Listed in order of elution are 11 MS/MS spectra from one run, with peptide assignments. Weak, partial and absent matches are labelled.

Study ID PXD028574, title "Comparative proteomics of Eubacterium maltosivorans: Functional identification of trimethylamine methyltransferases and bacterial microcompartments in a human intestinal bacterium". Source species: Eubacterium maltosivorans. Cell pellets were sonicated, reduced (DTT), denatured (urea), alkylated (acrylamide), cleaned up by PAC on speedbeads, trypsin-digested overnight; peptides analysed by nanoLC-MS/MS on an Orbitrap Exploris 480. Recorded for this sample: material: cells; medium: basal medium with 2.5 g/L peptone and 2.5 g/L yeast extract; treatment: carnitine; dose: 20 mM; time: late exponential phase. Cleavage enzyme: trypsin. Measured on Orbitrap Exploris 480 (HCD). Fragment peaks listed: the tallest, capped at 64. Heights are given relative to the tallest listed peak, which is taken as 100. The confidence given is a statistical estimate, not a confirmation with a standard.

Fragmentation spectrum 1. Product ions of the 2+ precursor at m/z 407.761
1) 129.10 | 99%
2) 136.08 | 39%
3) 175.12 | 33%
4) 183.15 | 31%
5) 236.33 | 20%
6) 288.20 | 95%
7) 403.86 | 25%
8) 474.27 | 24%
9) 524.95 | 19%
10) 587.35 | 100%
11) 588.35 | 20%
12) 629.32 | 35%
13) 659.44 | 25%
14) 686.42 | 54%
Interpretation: KVLADIR (almost certain)
Modified residues: none; Explained intensity: 49%; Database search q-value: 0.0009; Protein's organism: Eubacterium maltosivorans; Observed mass: 813.507 Da; Order taken from the database: A4-D5
Marked peaks:
175.12  y(1)
288.20  y(2)
474.27  y(4)
587.35  y(5)
686.42  y(6)

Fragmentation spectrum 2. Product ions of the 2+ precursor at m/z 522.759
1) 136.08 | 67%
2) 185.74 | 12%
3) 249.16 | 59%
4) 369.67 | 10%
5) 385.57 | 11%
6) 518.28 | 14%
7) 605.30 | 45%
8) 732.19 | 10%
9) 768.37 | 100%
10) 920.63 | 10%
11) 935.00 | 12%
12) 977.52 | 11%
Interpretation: YLYSQTNR (highly likely)
Modified residues: none; Explained intensity: 75%; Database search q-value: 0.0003; Protein's organism: Eubacterium maltosivorans; Observed mass: 1043.503 Da; Order taken from the database: Y1-L2, S4-R8
Marked peaks:
136.08  imm. Y
249.16  a(2)
605.30  y(5)
768.37  y(6)

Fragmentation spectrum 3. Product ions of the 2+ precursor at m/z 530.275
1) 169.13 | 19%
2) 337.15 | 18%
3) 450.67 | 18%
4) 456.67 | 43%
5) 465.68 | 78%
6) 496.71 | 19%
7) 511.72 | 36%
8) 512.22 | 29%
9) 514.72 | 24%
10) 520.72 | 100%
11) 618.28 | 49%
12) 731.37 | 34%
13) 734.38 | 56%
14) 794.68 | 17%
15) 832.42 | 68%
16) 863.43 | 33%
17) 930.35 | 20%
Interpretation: LNTLDDNVR (highly likely)
Modified residues: none; Explained intensity: 23%; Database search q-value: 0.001; Protein's organism: Eubacterium maltosivorans; Observed mass: 1058.535 Da; Order taken from the database: L1-N2, D5-R9
Marked peaks:
618.28  y(5)
731.37  y(6)
832.42  y(7)

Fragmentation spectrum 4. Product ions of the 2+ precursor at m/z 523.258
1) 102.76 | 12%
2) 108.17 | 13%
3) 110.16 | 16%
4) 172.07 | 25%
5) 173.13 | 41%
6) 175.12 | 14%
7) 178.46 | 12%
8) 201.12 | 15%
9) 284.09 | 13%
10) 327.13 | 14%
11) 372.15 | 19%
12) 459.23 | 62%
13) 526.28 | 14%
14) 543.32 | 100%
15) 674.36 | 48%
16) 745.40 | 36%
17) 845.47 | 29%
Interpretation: GNEAMPASIR (almost certain)
Modified residues: none; Explained intensity: 64%; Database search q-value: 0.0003; Protein's organism: Eubacterium maltosivorans; Observed mass: 1044.501 Da; Order taken from the database: G1-N2, P6-I9
Marked peaks:
172.07  b(2)
173.13  internal SI-28
175.12  y(1)
201.12  internal SI
284.09  b(3)-17
372.15  b(4)
543.32  y(5)
674.36  y(6)
745.40  y(7)

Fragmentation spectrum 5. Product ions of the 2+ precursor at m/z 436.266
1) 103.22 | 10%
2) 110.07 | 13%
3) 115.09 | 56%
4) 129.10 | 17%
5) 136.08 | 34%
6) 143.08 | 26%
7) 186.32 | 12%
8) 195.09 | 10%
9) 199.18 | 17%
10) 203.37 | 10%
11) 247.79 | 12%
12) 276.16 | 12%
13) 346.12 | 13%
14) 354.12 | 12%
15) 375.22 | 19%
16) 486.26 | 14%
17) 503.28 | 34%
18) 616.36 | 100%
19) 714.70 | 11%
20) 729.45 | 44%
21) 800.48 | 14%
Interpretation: AAILQVEK (almost certain)
Modified residues: none; Explained intensity: 69%; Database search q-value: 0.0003; Protein's organism: Eubacterium maltosivorans; Observed mass: 870.517 Da; Order taken from the database: E7-K8
Marked peaks:
115.09  a(2)
129.10  y(1)-18
143.08  b(2)
276.16  y(2)
375.22  y(3)
486.26  y(4)-17
503.28  y(4)
616.36  y(5)
729.45  y(6)
800.48  y(7)

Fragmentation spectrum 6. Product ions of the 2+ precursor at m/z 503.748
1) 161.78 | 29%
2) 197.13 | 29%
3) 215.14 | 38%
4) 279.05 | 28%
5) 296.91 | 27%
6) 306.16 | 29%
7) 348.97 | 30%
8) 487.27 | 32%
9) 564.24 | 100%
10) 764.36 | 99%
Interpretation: ELSLEEMR (highly likely)
Modified residues: none; Explained intensity: 60%; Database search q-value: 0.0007; Protein's organism: Eubacterium maltosivorans; Observed mass: 1005.481 Da; Order taken from the database: E1-L2, S3-L4, M7-R8
Marked peaks:
215.14  a(2)
306.16  y(2)
564.24  y(4)
764.36  y(6)

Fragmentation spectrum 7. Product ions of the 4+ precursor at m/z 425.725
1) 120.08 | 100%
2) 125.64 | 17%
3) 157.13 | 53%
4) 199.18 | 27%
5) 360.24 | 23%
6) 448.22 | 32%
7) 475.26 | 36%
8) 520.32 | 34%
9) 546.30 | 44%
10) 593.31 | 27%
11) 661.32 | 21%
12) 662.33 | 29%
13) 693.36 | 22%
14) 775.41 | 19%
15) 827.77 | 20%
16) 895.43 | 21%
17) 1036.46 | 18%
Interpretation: LIGHGDIVSDFADGKR (highly likely)
Modified residues: none; Explained intensity: 61%; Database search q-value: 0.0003; Protein's organism: Eubacterium maltosivorans; Observed mass: 1698.871 Da; Order taken from the database: L1-D6, I7-V8, S9-D10, G14-R16
Marked peaks:
120.08  imm. F
199.18  a(2)
360.24  y(3)
448.22  y(8)^2+
475.26  y(4)
546.30  y(5)
593.31  b(6)
693.36  y(6)
895.43  y(8)

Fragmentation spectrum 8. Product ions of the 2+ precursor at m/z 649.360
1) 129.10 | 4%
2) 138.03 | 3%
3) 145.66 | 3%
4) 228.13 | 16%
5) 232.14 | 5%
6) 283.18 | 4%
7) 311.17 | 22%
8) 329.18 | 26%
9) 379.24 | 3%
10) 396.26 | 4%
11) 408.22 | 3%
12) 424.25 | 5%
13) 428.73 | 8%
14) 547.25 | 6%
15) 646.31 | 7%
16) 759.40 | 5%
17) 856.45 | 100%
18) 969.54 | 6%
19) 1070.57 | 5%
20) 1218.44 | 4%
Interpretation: LNTLPIVAEDGR (almost certain)
Modified residues: none; Explained intensity: 87%; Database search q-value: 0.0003; Protein's organism: Eubacterium maltosivorans; Observed mass: 1296.705 Da; Order taken from the database: L1-N2, A8-D10, G11-R12
Marked peaks:
228.13  b(2)
232.14  y(2)
311.17  b(3)-18
329.18  b(3)
424.25  b(4)-18
428.73  y(8)^2+
547.25  y(5)
646.31  y(6)
759.40  y(7)
856.45  y(8)
969.54  y(9)

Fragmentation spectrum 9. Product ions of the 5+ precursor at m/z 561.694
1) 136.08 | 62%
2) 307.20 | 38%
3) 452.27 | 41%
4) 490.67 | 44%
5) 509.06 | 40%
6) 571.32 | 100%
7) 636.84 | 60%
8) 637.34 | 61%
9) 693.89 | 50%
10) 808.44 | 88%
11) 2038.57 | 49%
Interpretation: GIKAEELVGEYTEIMPGRPTIAHHR (about even)
Observed mass: 2803.434 Da
Marked peaks:
136.08  imm. Y
571.32  y(10)^2+
636.84  y(11)^2+
637.34  y(11)^2+ 13C
808.44  y(14)^2+

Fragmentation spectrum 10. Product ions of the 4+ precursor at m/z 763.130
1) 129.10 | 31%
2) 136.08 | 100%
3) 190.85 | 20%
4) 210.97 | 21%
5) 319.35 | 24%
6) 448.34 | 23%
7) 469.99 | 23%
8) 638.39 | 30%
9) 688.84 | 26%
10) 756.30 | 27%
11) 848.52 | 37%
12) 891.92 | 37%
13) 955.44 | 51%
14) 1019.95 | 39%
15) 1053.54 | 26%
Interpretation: LDLKPAPLYEESDMAYFKTHYYGGIK (about even)
Observed mass: 3048.491 Da
Marked peaks:
129.10  y(1)-18
136.08  imm. Y
638.39  b(6)
848.52  b(8)
955.44  y(16)^2+
1019.95  y(17)^2+

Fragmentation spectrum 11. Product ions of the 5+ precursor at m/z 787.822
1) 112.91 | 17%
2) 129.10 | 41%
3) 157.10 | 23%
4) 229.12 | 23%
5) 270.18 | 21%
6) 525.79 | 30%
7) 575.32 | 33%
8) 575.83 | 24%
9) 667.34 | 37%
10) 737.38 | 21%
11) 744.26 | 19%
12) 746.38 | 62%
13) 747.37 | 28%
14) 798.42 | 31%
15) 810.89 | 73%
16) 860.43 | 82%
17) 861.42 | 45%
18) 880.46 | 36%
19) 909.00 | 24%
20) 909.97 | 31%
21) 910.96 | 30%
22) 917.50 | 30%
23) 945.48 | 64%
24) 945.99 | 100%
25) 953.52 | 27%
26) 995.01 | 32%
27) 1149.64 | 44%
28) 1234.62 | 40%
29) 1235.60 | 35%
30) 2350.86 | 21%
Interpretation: GVLDGGAQRVPVPTGSLTQLVAVVEGTVTADQVNEAMKK (highly likely)
Modified residues: none; Explained intensity: 72%; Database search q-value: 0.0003; Protein's organism: Eubacterium maltosivorans; Observed mass: 3934.074 Da; Order taken from the database: G1-V2, D4-V10, P13-Q19, G26-T27, T29-K39
Marked peaks:
129.10  a(2)
157.10  b(2)
229.12  internal LD
270.18  b(3)
525.79  b(11)^2+
575.32  b(12)^2+
667.34  y(12)^2+
737.38  b(16)-18^2+
746.38  y(14)^2+
810.89  y(15)^2+
860.43  y(16)^2+
909.97  y(17)^2+
917.50  b(19)^2+
945.48  y(18)^2+
945.99  y(18)^2+ 13C
953.52  b(10)
995.01  y(19)^2+
1149.64  b(12)
1234.62  y(11)